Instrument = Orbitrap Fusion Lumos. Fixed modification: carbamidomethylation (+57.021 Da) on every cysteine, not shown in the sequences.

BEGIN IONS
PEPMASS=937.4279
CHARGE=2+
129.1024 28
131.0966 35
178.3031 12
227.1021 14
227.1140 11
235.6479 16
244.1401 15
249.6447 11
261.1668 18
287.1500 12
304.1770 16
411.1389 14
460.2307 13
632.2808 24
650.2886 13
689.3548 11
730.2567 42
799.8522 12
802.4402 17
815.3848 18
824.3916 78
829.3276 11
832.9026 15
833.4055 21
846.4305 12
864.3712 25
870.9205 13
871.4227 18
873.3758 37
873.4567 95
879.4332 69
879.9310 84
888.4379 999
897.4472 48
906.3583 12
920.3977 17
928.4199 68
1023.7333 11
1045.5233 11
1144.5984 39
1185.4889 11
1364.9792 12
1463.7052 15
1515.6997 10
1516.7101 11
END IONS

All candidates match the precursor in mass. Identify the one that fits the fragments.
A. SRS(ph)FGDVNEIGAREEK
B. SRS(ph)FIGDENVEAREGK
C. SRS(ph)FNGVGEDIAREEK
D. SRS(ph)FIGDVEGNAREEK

A fits best.

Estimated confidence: fairly high, 95%
Fragment ions:
- y1-H2O, 129.1024
- b2-NH3, 227.1140
- b2, 244.1401
- b3, 411.1389
- b4-H3PO4, 460.2307
- b6-H3PO4, 632.2808
- y6, 689.3548
- b6, 730.2567
- b14²⁺, 799.8522
- y7, 802.4402
- b15-H3PO4²⁺, 815.3848
- b7, 829.3276
- b15²⁺, 864.3712
- p-H3PO4²⁺, 888.4379
- p-H2O²⁺, 928.4199
- y9, 1045.5233
- y10, 1144.5984
- b10, 1185.4889
- y13, 1463.7052